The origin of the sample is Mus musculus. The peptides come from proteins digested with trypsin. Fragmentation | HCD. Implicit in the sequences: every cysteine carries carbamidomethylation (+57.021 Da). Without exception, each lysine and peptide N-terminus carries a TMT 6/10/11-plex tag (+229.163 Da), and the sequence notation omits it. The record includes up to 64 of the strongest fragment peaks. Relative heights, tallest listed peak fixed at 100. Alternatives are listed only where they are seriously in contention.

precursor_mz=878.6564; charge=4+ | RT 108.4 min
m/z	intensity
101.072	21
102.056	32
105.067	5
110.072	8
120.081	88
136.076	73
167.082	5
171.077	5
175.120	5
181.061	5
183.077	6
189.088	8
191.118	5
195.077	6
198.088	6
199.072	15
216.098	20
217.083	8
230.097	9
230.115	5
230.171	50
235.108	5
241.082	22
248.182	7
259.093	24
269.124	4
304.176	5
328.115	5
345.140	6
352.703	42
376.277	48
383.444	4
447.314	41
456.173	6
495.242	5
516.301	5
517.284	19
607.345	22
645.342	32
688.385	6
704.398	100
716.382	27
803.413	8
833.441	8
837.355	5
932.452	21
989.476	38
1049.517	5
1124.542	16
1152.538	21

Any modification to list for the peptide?
No, none.

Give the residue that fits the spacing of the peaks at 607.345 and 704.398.
The interval measures 97.053 and matches proline (P), residue mass 97.053.

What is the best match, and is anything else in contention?
EGTQASEGYFSQSQEEEFAQSEEPCAK
Assignment confidence: 99%

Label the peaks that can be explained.
mz,ion
704.398,y4
120.081,immonium F
136.076,immonium Y
230.171,cleaved tag
376.277,y1
352.703,y4^2
447.314,y2
989.476,b8
102.056,immonium E
645.342,b4
716.382,b5
259.093,int. EE
241.082,int. EE-H2O
607.345,y3
932.452,b7
101.072,immonium Q
1152.538,b9
216.098,int. SQ
517.284,b3
1124.542,a9
199.072,int. SE-H2O
833.441,y5
217.083,int. SE
803.413,b6
189.088,int. SE-CO
688.385,a5
198.088,int. SQ-H2O
345.140,int. SQE
304.176,y3^2
1049.517,y7
235.108,int. FS
230.115,int. TQ

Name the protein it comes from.
Drebrin (Dbn1, Q9QXS6), residues 646 to 672.

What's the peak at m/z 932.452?
The peak at m/z 932.452 is b7: the first 7 residues (EGTQASE), charge 1+.

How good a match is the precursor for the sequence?
m/z calculated: 878.6516. Resulting error: +5.4 ppm.

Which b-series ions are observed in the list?
b3, b4, b5, b6, b7, b8 and b9.